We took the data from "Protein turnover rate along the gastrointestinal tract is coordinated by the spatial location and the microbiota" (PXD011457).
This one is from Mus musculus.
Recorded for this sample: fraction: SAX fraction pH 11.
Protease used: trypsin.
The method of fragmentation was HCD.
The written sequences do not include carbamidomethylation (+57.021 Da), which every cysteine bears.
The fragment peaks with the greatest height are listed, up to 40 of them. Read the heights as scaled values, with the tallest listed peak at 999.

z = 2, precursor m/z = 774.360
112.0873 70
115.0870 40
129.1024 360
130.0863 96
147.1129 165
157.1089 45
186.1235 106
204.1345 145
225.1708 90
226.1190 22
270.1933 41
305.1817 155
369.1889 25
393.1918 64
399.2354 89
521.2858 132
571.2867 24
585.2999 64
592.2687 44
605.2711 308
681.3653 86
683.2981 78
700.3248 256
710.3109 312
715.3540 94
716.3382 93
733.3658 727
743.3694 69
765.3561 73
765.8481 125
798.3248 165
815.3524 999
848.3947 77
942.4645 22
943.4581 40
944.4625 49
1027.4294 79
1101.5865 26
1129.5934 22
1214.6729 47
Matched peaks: 147.11 [y1+] | 521.29 [y4+] | 733.37 [y6+] | 848.39 [y7+] | 270.19 [b2+] | 399.24 [b3+] | 585.30 [b5+] | 700.32 [b6+] | 815.35 [b7+] | 1027.43 [b9+] | 592.27 [b10++] | 129.10 [y1-H2O+] | 130.09 [y1-NH3+] | 715.35 [y6-H2O+] | 716.34 [y6-NH3+] | 683.30 [b6-NH3+] | 798.32 [b7-NH3+] | 765.36 [precursor-H2O++] | 765.85 [precursor-NH3++] | 369.19 [PDR internal] | 112.09 [imm. R-NH3]
Proposed sequence: RLEGEDDPDRSMK
Confidence: almost certain, 99%
Mods: none
Elemental formula: C61H102N20O25S
Monoisotopic mass: 1546.7046 Da
Cleavages seen: 8 of 12
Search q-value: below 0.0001
Protein's organism: Mus musculus